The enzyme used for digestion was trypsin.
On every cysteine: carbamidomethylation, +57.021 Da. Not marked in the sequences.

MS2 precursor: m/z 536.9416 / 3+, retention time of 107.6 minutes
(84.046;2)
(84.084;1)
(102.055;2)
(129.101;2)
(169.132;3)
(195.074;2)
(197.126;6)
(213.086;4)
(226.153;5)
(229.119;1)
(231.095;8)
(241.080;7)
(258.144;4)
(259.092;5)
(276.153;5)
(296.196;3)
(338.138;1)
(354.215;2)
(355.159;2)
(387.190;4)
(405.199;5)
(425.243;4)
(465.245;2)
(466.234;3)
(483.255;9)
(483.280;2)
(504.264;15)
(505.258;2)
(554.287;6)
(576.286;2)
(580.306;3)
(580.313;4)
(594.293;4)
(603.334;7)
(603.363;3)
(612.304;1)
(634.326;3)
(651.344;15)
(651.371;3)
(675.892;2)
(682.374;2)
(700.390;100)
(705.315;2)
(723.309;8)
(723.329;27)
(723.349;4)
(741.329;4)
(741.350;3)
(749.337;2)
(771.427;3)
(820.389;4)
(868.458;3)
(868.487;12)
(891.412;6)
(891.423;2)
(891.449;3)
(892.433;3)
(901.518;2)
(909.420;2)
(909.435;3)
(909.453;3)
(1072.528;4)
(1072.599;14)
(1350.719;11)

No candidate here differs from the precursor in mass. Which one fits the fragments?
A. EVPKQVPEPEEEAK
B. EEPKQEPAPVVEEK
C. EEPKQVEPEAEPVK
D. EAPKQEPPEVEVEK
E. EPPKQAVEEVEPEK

Choose B, EEPKQEPAPVVEEK.

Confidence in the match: high, 99%
Explained peaks: {"84.046": "E-18 immonium", "102.055": "a1", "129.101": "y1-18", "229.119": "int VE", "231.095": "a2", "241.080": "b2-18", "258.144": "y2-18", "259.092": "b2", "276.153": "y2", "296.196": "int PVV", "338.138": "b3-18", "354.215": "int PKQ", "387.190": "y3-18", "405.199": "y3", "425.243": "int PVVE", "466.234": "b4-18", "483.255": "int EPKQ", "504.264": "y4", "554.287": "y10-18^2+", "580.313": "int PKQEP", "594.293": "b5-18", "603.334": "y5", "612.304": "b5", "651.344": "int PKQEPA", "682.374": "y6-18", "700.390": "y6", "723.329": "b6-18", "723.349": "b13-17^2+", "741.350": "b6", "771.427": "y7", "820.389": "b7-18", "868.487": "y8", "891.423": "b8-18", "909.435": "b8", "1350.719": "y12"}